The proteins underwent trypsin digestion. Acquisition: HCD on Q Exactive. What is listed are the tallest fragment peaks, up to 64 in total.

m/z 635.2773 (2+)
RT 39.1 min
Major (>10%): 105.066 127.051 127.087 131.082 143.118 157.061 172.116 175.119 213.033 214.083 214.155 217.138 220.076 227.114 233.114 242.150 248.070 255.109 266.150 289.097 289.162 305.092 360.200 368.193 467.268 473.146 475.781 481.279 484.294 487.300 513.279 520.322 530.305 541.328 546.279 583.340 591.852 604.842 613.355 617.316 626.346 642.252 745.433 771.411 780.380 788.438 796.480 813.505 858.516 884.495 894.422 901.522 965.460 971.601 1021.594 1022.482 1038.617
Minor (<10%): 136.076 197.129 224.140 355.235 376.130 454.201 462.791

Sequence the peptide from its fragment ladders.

Taking the precursor at m/z 635.2773 with its charge of 2+, we get a neutral mass of 1268.540 Da.

y series | from C-terminus | start H2O + H+ (19.018):
y1 175.119: +156.101 = R
y2 289.162: +114.043 = N
y3 360.200: +71.038 = A
y4 546.279: +186.079 = W
y5 617.316: +71.037 = A
y6 780.380: +163.064 = Y
y7 894.422: +114.042 = N
y8 965.460: +71.038 = A
y9 1022.482: +57.022 = G
The last y ion falls 247.07 short of MH+, which corresponds to tentatively C(+57.02) + S, order unknown

b ions in order from the N-terminus, measured from a proton (1.007):
b2 248.070: +247.063 = tentatively C(+57.02) + S, order unknown
b3 305.092: +57.022 = G
b4 376.130: +71.038 = A

Result: [247.063]GANYAWANR, incomplete where a mass is shown.

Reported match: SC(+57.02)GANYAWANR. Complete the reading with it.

Gap 247.063 -> SC(+57.02) (247.063)
The whole peptide comes to 1268.536 Da, against 1268.540 measured.

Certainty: secure
What each peak is: {"immonium Y": 136.076, "y1": 175.119, "a2": 220.076, "b2": 248.070, "int. C(+57.02)GA": 289.097, "y2": 289.162, "b3": 305.092, "y3": 360.200, "b4": 376.130, "b5-NH3": 473.146, "y4": 546.279, "y5": 617.316, "y6": 780.380, "y7": 894.422, "y8": 965.460, "y9": 1022.482}